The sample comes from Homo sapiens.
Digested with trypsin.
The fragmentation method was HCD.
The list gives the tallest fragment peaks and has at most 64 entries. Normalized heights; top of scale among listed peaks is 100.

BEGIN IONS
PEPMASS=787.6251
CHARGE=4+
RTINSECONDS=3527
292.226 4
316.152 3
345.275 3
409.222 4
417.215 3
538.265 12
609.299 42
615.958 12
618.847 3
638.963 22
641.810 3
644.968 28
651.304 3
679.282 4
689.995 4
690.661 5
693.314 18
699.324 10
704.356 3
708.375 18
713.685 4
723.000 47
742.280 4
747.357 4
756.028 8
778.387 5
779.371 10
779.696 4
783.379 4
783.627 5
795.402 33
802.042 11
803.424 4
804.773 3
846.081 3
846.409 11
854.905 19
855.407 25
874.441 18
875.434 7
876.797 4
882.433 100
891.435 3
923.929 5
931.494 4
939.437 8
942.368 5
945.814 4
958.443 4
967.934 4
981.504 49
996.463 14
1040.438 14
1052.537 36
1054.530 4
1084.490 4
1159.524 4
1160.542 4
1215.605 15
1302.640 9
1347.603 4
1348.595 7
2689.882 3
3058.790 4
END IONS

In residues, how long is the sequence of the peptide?
A total of 28 residues.

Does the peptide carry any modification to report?
Yes, carbamidomethylation on C4.

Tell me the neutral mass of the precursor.
Using (m/z − 1.00728) × 4, the mass is 3146.471 Da.

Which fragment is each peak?
y3 409.222 | y4 538.265 | y5 609.299 | y6 708.375 | y7 795.402 | y8 882.433 | y9 981.504 | y10 1052.537 | y11 1215.605 | y12 1302.640 | y24 3+ 891.435 | b3 316.152 | b6 742.280 | b8 942.368 | b15 2+ 854.905 | b16 3+ 615.958 | b17 3+ 644.968 | b18 3+ 699.324 | b19 3+ 723.000 | b20 3+ 756.028 | b17-NH3 2+ 958.443 | parent-NH3 4+ 783.379 | parent-NH3 4+ 13C 783.627 | b15 2+ 13C 855.407

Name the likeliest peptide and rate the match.
1. TDVC[+57.0215]HEAEPVRTLAEHSYAVSSVAEAYR | 99%

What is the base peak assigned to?
m/z 882.433 represents y8, namely the last 8 residues (SSVAEAYR), charge 1+.

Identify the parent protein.
Zinc finger and BTB domain-containing protein 38 (ZBTB38, Q8NAP3), residues 206 to 233.

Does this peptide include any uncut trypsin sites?
The peptide has 1, after R11.

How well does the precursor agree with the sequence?
m/z calculated: 787.6255. Resulting error: -0.5 ppm.